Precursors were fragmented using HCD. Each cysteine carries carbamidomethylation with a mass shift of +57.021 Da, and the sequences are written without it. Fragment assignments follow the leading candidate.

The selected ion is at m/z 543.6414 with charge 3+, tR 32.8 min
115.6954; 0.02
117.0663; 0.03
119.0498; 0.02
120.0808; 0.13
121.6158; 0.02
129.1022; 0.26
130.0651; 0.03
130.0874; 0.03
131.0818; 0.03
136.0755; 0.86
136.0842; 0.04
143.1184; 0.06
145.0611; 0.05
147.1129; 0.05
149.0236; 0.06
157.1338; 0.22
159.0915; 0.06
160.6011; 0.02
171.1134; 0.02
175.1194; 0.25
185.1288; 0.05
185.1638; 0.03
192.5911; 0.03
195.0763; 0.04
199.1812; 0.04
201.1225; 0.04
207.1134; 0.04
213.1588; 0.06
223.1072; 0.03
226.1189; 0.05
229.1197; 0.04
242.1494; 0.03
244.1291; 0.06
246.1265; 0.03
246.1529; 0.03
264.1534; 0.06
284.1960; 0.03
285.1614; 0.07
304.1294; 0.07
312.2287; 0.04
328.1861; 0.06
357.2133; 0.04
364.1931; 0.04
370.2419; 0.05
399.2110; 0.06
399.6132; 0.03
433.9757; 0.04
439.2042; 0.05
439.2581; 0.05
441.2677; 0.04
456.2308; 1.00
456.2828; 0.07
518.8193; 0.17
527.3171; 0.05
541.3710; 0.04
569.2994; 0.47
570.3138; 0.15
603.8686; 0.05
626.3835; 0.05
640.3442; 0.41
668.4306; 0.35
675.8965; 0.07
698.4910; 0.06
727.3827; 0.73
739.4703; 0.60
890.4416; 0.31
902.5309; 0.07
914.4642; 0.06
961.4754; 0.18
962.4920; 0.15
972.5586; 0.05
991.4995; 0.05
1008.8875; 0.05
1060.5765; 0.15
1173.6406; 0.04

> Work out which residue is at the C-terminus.
R, that is, arginine.

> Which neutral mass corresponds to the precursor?
1627.902 Da; that is (m/z − 1.00728) times 3.

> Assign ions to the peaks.
456.2308	y(4)
136.0755	imm. Y
727.3827	y(7)
739.4703	b(7)
640.3442	y(6)
668.4306	b(6)
890.4416	y(8)
175.1194	y(1)
157.1338	internal-AL-CO
961.4754	y(9)
902.5309	b(8)
456.2828	b(4)
285.1614	y(5)++
213.1588	internal-IV
244.1291	b(2)
399.2110	y(3)
143.1184	internal-VA-CO
328.1861	internal-DIV
439.2042	y(4)-NH3
226.1189	b(2)-H2O
439.2581	b(4)-NH3
370.2419	b(7)++
972.5586	b(9)-NH3
185.1288	internal-AL
145.0611	internal-GS
1173.6406	y(11)
441.2677	internal-DIVL
364.1931	y(7)++
357.2133	b(3)
201.1225	internal-DI-CO
312.2287	internal-VLV
229.1197	internal-DI
284.1960	internal-LVA
185.1638	internal-IV-CO
242.1494	internal-ALG
117.0663	internal-GS-CO
171.1134	internal-VA

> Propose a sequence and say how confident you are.
KDIVLVAYSALGSHR
Chance of being right: 0.99
Close rivals: -

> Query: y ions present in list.
y1, y3, y4, y5, y6, y7, y8, y9 and y11.

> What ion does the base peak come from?
The identity of the m/z 456.2308 peak is y(4): the last 4 residues (GSHR), charge 1+.

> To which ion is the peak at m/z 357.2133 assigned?
m/z 357.2133 corresponds to b(3), i.e. the first 3 residues (KDI), charge 1+.

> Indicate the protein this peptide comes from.
Aldo-keto reductase family 1 member C1 (AKR1C1, Q04828), residues 209 to 223; it is shared, with other genes numbering 1.